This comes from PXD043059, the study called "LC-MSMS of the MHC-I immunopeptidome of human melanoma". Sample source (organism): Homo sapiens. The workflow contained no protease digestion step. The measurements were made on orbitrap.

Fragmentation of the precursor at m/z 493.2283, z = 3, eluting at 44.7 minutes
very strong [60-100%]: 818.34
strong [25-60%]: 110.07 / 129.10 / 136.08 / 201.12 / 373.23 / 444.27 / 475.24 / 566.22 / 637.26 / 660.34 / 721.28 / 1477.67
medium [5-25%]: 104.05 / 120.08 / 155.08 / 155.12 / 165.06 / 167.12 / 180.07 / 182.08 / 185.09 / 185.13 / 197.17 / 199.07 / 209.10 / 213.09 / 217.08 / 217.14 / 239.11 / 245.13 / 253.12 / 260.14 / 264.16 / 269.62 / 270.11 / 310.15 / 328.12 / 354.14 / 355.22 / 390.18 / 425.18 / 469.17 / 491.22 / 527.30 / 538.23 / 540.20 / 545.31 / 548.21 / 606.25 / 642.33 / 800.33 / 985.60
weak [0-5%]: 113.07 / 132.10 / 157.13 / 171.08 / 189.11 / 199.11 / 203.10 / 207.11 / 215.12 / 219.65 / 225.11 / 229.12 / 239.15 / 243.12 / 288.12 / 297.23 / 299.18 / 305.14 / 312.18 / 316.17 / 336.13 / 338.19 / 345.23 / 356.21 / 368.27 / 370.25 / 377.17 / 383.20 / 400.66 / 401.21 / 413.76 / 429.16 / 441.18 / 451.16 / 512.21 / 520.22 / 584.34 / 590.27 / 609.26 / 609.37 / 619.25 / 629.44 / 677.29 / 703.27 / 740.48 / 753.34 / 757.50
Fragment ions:
818.34: y7
660.34: b6
566.22: internal PDDTH
721.28: y6
110.07: imm H
637.26: internal PDDTHA
136.08: imm Y
1477.67: parent
444.27: b4
373.23: b3
606.25: y5
213.09: internal DP
182.08: y1
527.30: b5-H2O
390.18: y3
491.22: y4
469.17: internal DDTH
642.33: b6-H2O
253.12: y2
545.31: b5
239.11: internal TH
355.22: b3-H2O
209.10: internal HA
185.13: internal IA
185.09: internal DP-CO
354.14: internal DTH
270.11: internal ATD-H2O
425.18: internal DTHA
104.05: imm M
217.14: internal MI-CO
217.08: internal TD
264.16: b5-H2O²⁺
260.14: b2
199.07: internal TD-H2O
310.15: internal THA
328.12: internal DPD
800.33: y7-H2O
245.13: internal MI
703.27: y6-H2O
316.17: internal MIA
429.16: internal TDPD
288.12: internal ATD
336.13: internal DTH-H2O
243.12: b2-NH3
400.66: y7-H2O²⁺
345.23: a3
157.13: internal IA-CO
Candidate: KMIATDPDDTHAY
Assignment confidence: 99%
Modified residues: none; Molecular formula: C63H96N16O23S; Calculated mass: 1476.6555 Da; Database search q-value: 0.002; Source protein: Collagen alpha-1(XII) chain (COL12A1, Q99715); Location: 1344-1356; Precursor neutral mass: 1476.663 Da; Stretches of unproven order: K1-M2